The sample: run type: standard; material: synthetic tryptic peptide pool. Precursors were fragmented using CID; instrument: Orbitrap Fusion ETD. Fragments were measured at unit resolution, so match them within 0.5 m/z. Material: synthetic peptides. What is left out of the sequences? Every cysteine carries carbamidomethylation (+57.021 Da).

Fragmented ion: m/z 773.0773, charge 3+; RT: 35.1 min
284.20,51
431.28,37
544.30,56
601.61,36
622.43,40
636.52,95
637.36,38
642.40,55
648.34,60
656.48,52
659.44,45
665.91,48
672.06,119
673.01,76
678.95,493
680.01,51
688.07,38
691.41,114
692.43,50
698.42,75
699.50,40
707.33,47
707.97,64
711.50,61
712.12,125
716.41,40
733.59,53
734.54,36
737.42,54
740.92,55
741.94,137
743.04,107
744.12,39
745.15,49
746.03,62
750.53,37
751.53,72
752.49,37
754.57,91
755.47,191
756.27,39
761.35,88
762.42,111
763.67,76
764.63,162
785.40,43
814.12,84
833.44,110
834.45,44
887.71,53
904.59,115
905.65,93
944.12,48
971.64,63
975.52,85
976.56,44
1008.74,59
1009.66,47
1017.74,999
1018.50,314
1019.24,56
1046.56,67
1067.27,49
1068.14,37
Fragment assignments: 431.28 [y3 +QQR]; 544.30 [y4 +L]; 691.41 [y5 +F]; 762.42 [y6 +A]; 833.44 [y7 +A]; 904.59 [y8 +A]; 975.52 [y9 +A]; 1046.56 [y10 +A]; 656.48 [y12++ +HQ]; 1017.74 [y18++]; 678.95 [y18+++]; 284.20 [b3 +PVS]; 622.43 [b6 +PQL]; 750.53 [b7 +Q]; 636.52 [b11++]; 672.06 [b12++ +A]; 707.33 [b13++ +A]; 814.12 [b16++ +AAA]; 944.12 [b18++ +FL]; 692.43 [y5 M+1]; 834.45 [y7 M+1]; 976.56 [y9 M+1]
Putative IDs:
  PVSPQLQQQHQAAAAAFLQQR, probability 99%
Chemical formula: C101H161N33O30
Calculated monoisotopic mass: 2316.2087 Da
Intensity explained: 49%
Cleavages seen: 12 of 20
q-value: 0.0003
Cleavage: one end was not made by the enzyme
Stretches of unproven order: P1-S3, P4-L6, H10-Q11, Q19-R21